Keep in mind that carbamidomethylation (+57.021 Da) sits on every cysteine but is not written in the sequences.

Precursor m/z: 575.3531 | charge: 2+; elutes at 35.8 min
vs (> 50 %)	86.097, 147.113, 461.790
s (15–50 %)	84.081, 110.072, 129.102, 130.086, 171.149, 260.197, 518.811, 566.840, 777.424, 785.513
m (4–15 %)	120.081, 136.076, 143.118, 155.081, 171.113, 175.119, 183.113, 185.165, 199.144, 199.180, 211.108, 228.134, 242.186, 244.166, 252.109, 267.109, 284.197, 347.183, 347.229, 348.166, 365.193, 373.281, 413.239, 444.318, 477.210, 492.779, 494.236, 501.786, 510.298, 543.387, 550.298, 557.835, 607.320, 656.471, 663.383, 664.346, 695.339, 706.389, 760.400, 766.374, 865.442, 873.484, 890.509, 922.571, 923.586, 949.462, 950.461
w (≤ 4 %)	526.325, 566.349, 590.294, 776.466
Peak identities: y1+ (147.113); y2+ (260.197); y3+ (373.281); y4+ (444.318); y5+ (543.387); y6+ (656.471); y7+ (785.513); y8+ (922.571); y8++ (461.790); y9++ (518.811); b2+ (228.134); b3+ (365.193); b4+ (494.236); b5+ (607.320); b6+ (706.389); b7+ (777.424); b8+ (890.509); y1-H2O+ (129.102); y1-NH3+ (130.086); y2-H2O+ (242.186); y9-NH3++ (510.298); b2-NH3+ (211.108); b3-H2O+ (347.183); b3-NH3+ (348.166); b4-NH3+ (477.210); b5-NH3+ (590.294); b7-NH3+ (760.400); b8-NH3+ (873.484); precursor-H2O++ (566.349); precursor-NH3++ (566.840); internal VA-CO (143.118); internal VA (171.113); internal NH (252.109); internal HE (267.109); internal IVA (284.197); internal EIVA (413.239); Imm-K-NH3 (84.081); Imm-L/I (86.097); Imm-H (110.072)
Proposed peptide: LNHEIVAILK
Confidence: 0.99
Modified residues: none
Chemical formula: C53H92N14O14
Theoretical neutral mass: 1148.6917 Da
Intensity explained: 79%
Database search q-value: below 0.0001
From protein: Probable extra-cytoplasmic solute receptor (H16_A2772, Q0K820)
Measured neutral mass: 1148.692 Da
Residues the ladder does not order: none

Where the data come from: The sample was sourced from Cupriavidus necator H16. Digest: trypsin. Peptides were fragmented with HCD and the spectra were recorded on Q Exactive HF.